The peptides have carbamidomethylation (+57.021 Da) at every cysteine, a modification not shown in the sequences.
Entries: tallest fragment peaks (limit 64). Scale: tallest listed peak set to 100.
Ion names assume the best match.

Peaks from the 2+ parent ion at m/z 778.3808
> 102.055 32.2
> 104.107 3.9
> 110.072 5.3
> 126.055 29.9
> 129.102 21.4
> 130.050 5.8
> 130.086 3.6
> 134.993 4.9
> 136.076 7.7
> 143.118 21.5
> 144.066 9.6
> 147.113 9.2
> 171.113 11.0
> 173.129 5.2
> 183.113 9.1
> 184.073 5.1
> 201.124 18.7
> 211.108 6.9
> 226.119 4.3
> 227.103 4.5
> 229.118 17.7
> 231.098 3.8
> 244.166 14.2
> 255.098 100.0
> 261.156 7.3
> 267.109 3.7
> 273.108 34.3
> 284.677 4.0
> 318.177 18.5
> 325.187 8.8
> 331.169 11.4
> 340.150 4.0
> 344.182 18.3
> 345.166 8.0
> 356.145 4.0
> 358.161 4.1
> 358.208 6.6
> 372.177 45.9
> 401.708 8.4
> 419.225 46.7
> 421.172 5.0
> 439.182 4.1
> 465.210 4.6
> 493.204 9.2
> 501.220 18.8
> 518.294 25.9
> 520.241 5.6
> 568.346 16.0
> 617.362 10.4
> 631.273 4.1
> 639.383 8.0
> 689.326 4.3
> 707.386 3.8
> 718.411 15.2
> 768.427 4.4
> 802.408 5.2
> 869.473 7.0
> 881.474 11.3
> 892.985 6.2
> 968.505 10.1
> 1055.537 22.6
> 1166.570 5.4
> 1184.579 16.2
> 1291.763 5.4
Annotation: 147.113 -> y1, 261.156 -> y2, 318.177 -> y3, 419.225 -> y4, 518.294 -> y5, 617.362 -> y6, 718.411 -> y7, 881.474 -> y8, 968.505 -> y9, 1055.537 -> y10, 1184.579 -> y11, 144.066 -> b1, 273.108 -> b2, 372.177 -> b3, 501.220 -> b4, 129.102 -> y1-H2O, 130.086 -> y1-NH3, 1166.570 -> y11-H2O, 255.098 -> b2-H2O, 344.182 -> a3, 173.129 -> internal TV-CO, 183.113 -> internal TV-H2O, 201.124 -> internal TV, 211.108 -> internal EV-H2O, 229.118 -> internal EV, 340.150 -> internal EVE-H2O, 358.161 -> internal EVE, 439.182 -> internal SSYT, 102.055 -> imm. E, 136.076 -> imm. Y
ID: [+42.0106]-TEVESSYTVVTGNK (confidence 0.99)
Calculated mass: 1554.7413 Da
Backbone bonds with an ion: 13 of 13
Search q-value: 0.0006
Neutral mass: 1554.747 Da

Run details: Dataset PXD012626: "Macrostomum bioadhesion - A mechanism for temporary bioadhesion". Taxon: Macrostomum lignano. Enzyme used for proteolysis: trypsin. Tandem mass spectra were obtained on Q Exactive by means of HCD fragmentation.